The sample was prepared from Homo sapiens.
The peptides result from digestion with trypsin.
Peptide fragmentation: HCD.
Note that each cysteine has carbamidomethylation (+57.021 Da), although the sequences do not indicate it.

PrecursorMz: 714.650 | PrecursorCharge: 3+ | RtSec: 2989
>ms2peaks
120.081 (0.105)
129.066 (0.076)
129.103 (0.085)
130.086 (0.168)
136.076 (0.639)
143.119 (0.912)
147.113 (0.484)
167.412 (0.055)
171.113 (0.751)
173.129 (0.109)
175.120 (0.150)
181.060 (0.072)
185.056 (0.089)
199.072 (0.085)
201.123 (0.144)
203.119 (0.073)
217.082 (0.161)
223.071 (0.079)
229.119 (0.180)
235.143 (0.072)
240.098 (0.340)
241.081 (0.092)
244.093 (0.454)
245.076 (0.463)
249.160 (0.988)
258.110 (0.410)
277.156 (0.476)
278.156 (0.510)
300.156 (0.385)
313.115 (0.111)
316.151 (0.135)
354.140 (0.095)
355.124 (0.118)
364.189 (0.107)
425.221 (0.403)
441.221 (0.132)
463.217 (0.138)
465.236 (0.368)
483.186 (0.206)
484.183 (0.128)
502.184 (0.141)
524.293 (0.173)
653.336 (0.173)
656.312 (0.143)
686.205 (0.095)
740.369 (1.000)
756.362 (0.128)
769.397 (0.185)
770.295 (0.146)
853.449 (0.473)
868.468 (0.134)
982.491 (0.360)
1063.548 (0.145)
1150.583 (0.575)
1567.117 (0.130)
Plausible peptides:
1. QQNESAEDEQELSEVFMK via the M+1 peak, probability 0.45
2. Q[Deamidated]QNESAEDEQELSEVFMK, probability 0.35
3. QQ[Deamidated]NESAEDEQELSEVFMK, probability 0.10
Protein match: DNA-directed RNA polymerase II subunit RPB4 (POLR2D, O15514)
Protein positions: 46-63
Protein's organism: Homo sapiens
Interpreted peaks (best match): F immonium = 120.081; y1-H2O = 129.103; y1-NH3 = 130.086; y1 = 147.113; b2-NH3 = 240.098; y2 = 278.156; int. SEV = 316.151; b3-NH3 = 354.140; y3 = 425.221; int. SEVF = 463.217; b4-NH3 = 483.186; y4 = 524.293; y5 = 653.336; y6 = 740.369; b7-NH3 = 770.295; y7 = 853.449; y8 = 982.491